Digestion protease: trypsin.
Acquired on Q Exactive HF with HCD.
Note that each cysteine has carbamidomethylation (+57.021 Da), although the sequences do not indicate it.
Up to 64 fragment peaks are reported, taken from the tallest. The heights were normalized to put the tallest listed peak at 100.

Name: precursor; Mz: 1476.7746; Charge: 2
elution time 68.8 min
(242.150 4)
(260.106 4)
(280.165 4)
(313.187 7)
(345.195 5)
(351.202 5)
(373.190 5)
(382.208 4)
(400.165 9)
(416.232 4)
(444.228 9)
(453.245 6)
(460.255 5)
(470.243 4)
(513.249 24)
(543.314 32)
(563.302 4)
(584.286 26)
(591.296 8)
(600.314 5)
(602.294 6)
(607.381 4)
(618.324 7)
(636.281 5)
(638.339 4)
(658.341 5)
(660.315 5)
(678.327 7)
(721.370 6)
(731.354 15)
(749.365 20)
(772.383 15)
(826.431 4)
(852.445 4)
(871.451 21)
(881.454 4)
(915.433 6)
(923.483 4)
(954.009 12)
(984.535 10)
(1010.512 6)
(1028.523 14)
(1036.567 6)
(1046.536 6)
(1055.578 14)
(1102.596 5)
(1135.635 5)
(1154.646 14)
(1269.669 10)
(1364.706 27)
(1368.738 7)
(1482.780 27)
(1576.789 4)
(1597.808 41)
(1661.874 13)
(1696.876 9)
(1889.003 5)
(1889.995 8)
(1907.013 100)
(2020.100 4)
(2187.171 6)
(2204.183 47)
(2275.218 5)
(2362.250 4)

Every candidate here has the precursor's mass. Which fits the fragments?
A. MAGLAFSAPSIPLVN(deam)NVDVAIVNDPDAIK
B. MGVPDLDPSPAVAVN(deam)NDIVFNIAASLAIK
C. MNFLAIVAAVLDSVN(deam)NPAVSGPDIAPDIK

A fits best. For the b and y ions, the match counts are 26 for A, 0 for B and 1 for C.

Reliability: very likely, 95%
Ion assignments: 1907.013 is y_18; 2204.183 is y_21; 1597.808 is y_15; 543.314 is y_5; 1482.780 is y_14; 871.451 is y_8; 749.365 is b_8; 731.354 is b_8-H2O; 772.383 is y_7; 1028.523 is b_11-H2O; 1154.646 is y_11; 1055.578 is y_10; 954.009 is y_18^2; 1269.669 is y_12; 984.535 is y_9; 1696.876 is y_16; 444.228 is b_5; 1889.995 is y_18-NH3; 591.296 is b_6; 313.187 is internal-AGLA; 678.327 is b_7; 1368.738 is y_13; 2187.171 is y_21-NH3; 1046.536 is b_11; 721.370 is a_8; 915.433 is b_10-H2O; 660.315 is b_7-H2O; 1102.596 is y_21^2; 658.341 is y_6; 373.190 is b_4; 2275.218 is y_22; 345.195 is a_4; 1889.003 is y_18-H2O; 2362.250 is y_23; 416.232 is a_5; 563.302 is a_6; 2020.100 is y_19; 607.381 is internal-PSIPLV; 260.106 is b_3; 242.150 is internal-AGL